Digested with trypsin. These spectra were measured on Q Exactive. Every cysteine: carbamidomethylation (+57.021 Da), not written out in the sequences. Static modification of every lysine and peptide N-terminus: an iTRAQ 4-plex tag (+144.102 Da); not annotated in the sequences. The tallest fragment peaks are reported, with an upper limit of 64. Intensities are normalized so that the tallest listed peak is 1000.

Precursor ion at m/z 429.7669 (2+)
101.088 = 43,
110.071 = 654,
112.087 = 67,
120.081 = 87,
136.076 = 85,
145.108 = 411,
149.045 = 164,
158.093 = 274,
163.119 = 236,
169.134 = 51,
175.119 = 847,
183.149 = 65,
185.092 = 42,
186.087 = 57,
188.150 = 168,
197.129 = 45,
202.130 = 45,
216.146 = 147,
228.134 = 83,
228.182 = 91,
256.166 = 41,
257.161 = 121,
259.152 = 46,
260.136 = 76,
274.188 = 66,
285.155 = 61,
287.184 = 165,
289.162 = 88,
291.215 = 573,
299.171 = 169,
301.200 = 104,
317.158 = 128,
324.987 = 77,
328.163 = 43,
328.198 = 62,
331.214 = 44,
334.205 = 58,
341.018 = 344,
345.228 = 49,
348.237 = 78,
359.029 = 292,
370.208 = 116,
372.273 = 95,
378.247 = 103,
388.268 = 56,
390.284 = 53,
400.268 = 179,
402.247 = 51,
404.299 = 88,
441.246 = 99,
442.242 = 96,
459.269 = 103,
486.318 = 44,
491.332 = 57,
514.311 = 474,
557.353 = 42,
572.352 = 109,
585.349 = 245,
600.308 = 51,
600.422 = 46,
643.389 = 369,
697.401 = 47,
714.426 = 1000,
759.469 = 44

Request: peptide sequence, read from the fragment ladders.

With m/z 429.7669 and charge 2+, the precursor has a neutral mass of 857.519 Da.

y ladder, read from the C-terminal end, beginning with water plus a proton (19.018):
y1 175.119: +156.101 = R
y2 274.188: +99.069 = V
y3 345.228: +71.040 = A
y4 459.269: +114.041 = N
y5 572.352: +113.083 = L/I
y6 643.389: +71.037 = A
From the last y ion to the intact peptide (MH+): 215.14 = A with the terminal +144.10

b ions in order from the N-terminus, measured from a proton (1.007):
b1 216.146: +215.139 = A with the terminal +144.10
b2 287.184: +71.038 = A
b3 400.268: +113.084 = L/I
b4 514.311: +114.043 = N
b5 585.349: +71.038 = A
Beyond the last b ion, up to the whole peptide (MH+, less water): 255.17 = possibly R + V (order not shown)

The matched peptide reads AALNAVR and has a calculated mass of 857.520 Da. Note that the steps do not separate L from I.

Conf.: 99%
What each peak is: imm. R-NH3 = 112.087, whole tag = 145.108, y1-NH3 = 158.093, y1 = 175.119, a1 = 188.150, b1 = 216.146, y2-NH3 = 257.161, y2 = 274.188, int NAV = 285.155, b2 = 287.184, int ALN = 299.171, y3-NH3 = 328.198, y3 = 345.228, int ALNA = 370.208, a3 = 372.273, b3 = 400.268, y4-NH3 = 442.242, y4 = 459.269, a4 = 486.318, b4 = 514.311, a5 = 557.353, y5 = 572.352, b5 = 585.349, y6 = 643.389